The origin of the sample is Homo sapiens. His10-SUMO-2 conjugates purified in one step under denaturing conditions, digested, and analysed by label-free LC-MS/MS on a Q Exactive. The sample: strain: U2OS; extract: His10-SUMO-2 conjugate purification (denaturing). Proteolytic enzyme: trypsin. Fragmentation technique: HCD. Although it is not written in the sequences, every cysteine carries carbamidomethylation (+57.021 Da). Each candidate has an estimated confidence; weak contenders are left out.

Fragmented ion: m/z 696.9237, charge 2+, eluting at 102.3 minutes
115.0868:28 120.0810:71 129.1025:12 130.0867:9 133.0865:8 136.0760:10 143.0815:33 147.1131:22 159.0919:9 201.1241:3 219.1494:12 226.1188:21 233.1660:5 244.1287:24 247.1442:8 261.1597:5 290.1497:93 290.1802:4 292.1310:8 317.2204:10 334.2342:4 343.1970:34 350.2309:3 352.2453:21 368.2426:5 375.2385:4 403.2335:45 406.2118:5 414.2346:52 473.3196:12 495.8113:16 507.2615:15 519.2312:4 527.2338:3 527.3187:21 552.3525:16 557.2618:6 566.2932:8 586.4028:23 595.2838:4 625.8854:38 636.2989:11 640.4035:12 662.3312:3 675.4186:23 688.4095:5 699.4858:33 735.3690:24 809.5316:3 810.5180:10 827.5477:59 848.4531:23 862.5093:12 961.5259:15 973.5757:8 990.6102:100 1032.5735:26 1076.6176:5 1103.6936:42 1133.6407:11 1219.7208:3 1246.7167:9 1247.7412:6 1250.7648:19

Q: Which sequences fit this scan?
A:
* [+43.0058]-VFLYQILRGLK (99%)

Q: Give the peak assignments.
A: y1 = 147.1131 | y3 = 317.2204 | y4 = 473.3196 | y5 = 586.4028 | y6 = 699.4858 | y7 = 827.5477 | y8 = 990.6102 | y8^2 = 495.8113 | y9 = 1103.6936 | y9^2 = 552.3525 | y10 = 1250.7648 | y10^2 = 625.8854 | b1 = 143.0815 | b2 = 290.1497 | b3 = 403.2335 | b4 = 566.2932 | b8 = 1076.6176 | b9 = 1133.6407 | b10 = 1246.7167 | y1-H2O = 129.1025 | y1-NH3 = 130.0867 | y7-NH3 = 810.5180 | y8-NH3 = 973.5757 | a1 = 115.0868 | a3 = 375.2385 | precursor-NH3^2 = 688.4095 | internal-FL-CO = 233.1660 | internal-FL = 261.1597 | internal-YQ = 292.1310 | immonium F = 120.0810 | immonium Y = 136.0760